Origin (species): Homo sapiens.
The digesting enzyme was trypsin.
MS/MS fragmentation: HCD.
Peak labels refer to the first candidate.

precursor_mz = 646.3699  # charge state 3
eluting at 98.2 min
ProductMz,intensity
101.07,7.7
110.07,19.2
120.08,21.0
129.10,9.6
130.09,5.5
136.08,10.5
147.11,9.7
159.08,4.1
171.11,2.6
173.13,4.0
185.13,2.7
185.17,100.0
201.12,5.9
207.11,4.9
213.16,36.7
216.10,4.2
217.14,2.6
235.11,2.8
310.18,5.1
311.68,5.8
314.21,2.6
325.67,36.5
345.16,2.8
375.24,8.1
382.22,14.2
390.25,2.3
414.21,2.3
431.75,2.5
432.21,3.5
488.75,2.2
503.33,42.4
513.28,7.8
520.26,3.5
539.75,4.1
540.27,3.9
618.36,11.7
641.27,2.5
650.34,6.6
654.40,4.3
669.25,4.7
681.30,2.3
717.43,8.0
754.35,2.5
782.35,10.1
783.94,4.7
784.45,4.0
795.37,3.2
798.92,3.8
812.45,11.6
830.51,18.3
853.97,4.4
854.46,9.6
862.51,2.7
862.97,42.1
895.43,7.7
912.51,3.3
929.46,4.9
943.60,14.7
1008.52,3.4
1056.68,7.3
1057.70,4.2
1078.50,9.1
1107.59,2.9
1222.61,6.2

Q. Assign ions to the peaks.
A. 147.11 -> y1, 390.25 -> y3, 503.33 -> y4, 618.36 -> y5, 717.43 -> y6, 830.51 -> y7, 943.60 -> y8, 1056.68 -> y9, 654.40 -> y11++, 783.94 -> y14++, 812.45 -> y15++, 862.97 -> y16++, 912.51 -> y17++, 213.16 -> b2, 314.21 -> b3, 1107.59 -> b11, 129.10 -> y1-H2O, 130.09 -> y1-NH3, 853.97 -> y16-H2O++, 854.46 -> y16-NH3++, 432.21 -> b9-H2O++, 488.75 -> b10-H2O++, 185.17 -> a2, 159.08 -> internal TG, 173.13 -> internal VT-CO, 201.12 -> internal VT, 216.10 -> internal TGG, 110.07 -> imm(H)

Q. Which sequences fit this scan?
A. IVTGGSDNHLILVDLRSK, probability 0.99